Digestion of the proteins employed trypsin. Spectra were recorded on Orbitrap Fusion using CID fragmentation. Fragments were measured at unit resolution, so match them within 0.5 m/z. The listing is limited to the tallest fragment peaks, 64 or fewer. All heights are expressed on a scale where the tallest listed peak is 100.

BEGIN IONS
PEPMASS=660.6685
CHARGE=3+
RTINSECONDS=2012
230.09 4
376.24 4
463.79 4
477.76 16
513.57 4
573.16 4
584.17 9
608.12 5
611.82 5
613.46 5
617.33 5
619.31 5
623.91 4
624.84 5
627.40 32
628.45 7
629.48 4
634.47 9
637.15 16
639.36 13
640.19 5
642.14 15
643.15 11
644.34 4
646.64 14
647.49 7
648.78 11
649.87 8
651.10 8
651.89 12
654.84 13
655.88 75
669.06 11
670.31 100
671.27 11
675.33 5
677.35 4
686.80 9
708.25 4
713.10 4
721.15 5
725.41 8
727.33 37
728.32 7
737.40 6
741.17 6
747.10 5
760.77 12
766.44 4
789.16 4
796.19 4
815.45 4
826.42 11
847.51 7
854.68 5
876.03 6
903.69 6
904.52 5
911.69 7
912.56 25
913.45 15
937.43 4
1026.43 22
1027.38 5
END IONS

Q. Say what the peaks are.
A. [(573.16, "y5"), (727.33, "y7"), (1026.43, "y10"), (655.88, "y13^2"), (847.51, "y17^2"), (670.31, "b5"), (477.76, "b8^2"), (627.40, "b11^2"), (760.77, "b14^2"), (826.42, "b15^2"), (937.43, "b8-17"), (654.84, "parent-18^3"), (671.27, "b5 isotope"), (728.32, "y7 isotope"), (1027.38, "y10 isotope")]

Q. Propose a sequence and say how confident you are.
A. [+229.1629]-GPNGDAGRP[+15.9949]GEPGLMGPR (strong, 90%)

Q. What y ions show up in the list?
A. y5, y7, y10, y13 and y17.